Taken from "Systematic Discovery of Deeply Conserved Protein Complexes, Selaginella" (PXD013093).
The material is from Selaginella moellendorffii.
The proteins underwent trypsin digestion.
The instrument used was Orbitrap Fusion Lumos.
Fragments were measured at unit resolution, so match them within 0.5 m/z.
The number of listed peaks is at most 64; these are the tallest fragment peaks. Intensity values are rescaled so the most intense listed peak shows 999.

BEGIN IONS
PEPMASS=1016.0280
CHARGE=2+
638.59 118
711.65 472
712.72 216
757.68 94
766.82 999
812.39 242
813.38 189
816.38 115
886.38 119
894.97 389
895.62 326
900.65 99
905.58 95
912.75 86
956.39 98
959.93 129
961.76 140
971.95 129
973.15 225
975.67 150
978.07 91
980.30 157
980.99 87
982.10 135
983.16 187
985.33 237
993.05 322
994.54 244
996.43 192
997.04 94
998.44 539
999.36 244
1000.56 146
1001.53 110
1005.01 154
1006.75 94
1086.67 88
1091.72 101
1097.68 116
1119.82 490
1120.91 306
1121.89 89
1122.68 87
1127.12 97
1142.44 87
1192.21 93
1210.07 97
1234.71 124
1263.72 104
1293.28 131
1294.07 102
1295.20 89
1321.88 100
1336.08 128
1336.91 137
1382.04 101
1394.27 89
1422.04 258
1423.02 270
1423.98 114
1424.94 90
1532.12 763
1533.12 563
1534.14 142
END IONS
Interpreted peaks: y14++ at 766.82, y14 at 1532.12, y14 isotope at 1533.12, y10 at 1119.82, y17++ at 894.97, y10 isotope at 1120.91, y11 at 1234.71
Peptide matches:
1. IEGTVPVTDGTWHHVAGVR 0.99
Elemental formula: C90H139N27O27
Mass error: +4.0 ppm
Intensity explained: 29%
Bonds covered: 4 of 18
Precursor neutral mass: 2030.041 Da
Residues the ladder does not order: I1-E2, G3-V5, P6-T8, G10-R19